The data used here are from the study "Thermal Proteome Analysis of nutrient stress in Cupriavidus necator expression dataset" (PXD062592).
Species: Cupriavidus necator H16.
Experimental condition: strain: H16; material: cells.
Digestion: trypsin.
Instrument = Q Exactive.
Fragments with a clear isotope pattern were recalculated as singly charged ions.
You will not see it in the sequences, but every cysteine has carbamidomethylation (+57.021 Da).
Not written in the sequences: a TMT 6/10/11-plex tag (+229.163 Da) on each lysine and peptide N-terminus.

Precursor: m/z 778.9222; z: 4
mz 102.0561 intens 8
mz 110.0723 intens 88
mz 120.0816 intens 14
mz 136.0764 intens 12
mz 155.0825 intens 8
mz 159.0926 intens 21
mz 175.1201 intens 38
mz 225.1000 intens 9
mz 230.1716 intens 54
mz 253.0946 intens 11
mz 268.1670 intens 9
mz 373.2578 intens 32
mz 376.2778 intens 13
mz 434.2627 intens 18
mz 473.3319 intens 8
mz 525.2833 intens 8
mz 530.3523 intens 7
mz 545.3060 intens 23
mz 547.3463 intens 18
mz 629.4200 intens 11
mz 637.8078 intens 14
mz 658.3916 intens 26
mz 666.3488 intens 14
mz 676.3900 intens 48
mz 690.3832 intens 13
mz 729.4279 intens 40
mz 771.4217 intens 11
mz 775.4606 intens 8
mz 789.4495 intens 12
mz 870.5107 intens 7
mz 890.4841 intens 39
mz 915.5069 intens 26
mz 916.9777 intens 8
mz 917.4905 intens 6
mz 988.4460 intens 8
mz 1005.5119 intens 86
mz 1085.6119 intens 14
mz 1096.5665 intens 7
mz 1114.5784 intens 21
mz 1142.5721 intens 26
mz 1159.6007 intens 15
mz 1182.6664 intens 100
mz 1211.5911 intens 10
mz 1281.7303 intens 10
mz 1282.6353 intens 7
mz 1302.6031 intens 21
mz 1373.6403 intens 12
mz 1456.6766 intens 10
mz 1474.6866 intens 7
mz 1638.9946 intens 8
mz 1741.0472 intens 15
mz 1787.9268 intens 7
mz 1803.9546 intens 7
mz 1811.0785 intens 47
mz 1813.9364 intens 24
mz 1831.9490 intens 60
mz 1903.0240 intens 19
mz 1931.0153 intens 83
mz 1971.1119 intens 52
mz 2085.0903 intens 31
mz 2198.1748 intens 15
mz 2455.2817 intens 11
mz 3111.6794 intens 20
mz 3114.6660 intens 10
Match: GFIEVDDHCATKVPGLWAIGDVVR
Certainty: confident, 99%
Next best: none close
PTMs: only the fixed ones; Monoisotopic mass: 3111.6581 Da; Error: +0.5 ppm; From protein: Dihydrolipoyl dehydrogenase (odhL, P52992); Protein's organism: Cupriavidus necator; Stretches of unproven order: G1-F2, G20-D21
Identified fragments: 175.1201 y1, 373.2578 y3, 545.3060 y5, 658.3916 y6, 729.4279 y7, 915.5069 y8, 1085.6119 y10, 1182.6664 y11, 1281.7303 y12, 1638.9946 y13, 1811.0785 y15, 1971.1119 y16, 434.2627 b2, 547.3463 b3, 676.3900 b4, 775.4606 b5, 890.4841 b6, 1005.5119 b7, 1142.5721 b8, 1302.6031 b9, 1373.6403 b10, 1474.6866 b11, 1831.9490 b12, 1931.0153 b13, 2085.0903 b15, 2198.1748 b16, 2455.2817 b18, 1456.6766 b11-H2O, 1813.9364 b12-H2O, 1114.5784 a8, 1803.9546 a12, 1903.0240 a13, 155.0825 int(PG), 225.1000 int(DH-CO), 253.0946 int(DH), 268.1670 int(PGL), 525.2833 int(PGLWA), 530.3523 int(ATK), 629.4200 int(ATKV), 690.3832 int(CATK), 102.0561 imm E, 110.0723 imm H, 120.0816 imm F, 159.0926 imm W, 230.1716 intact tag